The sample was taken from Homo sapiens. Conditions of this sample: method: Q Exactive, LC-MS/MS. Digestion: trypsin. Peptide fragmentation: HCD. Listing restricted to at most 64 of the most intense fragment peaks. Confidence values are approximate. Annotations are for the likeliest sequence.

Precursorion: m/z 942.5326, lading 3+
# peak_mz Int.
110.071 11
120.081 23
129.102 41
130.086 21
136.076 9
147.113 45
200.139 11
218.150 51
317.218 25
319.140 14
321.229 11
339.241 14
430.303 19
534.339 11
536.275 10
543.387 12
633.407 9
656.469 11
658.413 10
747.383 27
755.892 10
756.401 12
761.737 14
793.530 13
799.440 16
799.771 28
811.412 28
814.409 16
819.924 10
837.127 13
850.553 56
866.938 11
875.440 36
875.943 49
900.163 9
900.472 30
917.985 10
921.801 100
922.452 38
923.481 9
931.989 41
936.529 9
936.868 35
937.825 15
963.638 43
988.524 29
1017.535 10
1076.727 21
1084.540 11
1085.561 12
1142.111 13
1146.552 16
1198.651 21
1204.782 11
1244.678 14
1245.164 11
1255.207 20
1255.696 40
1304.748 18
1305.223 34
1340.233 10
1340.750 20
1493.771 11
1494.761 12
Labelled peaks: 147.113: y1; 218.150: y2; 317.218: y3; 430.303: y4; 543.387: y5; 656.469: y6; 793.530: y7; 850.553: y8; 963.638: y9; 1076.727: y10; 1204.782: y11; 917.985: y16²⁺; 1017.535: y18²⁺; 339.241: b3; 1493.771: b13; 747.383: b13²⁺; 811.412: b14²⁺; 875.440: b15²⁺; 931.989: b16²⁺; 988.524: b17²⁺; 1085.561: b19²⁺; 1142.111: b20²⁺; 1198.651: b21²⁺; 1255.207: b22²⁺; 1304.748: b23²⁺; 1340.233: b24²⁺; 129.102: y1-H2O; 130.086: y1-NH3; 200.139: y2-H2O; 658.413: y12-NH3²⁺; 1340.750: y24-NH3²⁺; 321.229: b3-H2O; 866.938: b15-NH3²⁺; 923.481: b16-NH3²⁺; 936.529: p-H2O³⁺; 936.868: p-NH3³⁺; 110.071: immonium H; 875.943: b15²⁺ iso1
Candidates:
* KPIPRISQAEEEDQQLLGHLLLVAK, 99%
Formula: C126H213N35O38 | Calculated monoisotopic mass: 2824.5811 Da | Backbone bonds with an ion: 15 of 24 | Source protein: Adenosine 5'-monophosphoramidase HINT2 (HINT2, Q9BX68) | Location: 95-119 | Species: Homo sapiens | Precursor neutral mass: 2824.576 Da | Residues the ladder does not order: K1-I3, P4-S7, Q8-A9, E10-D13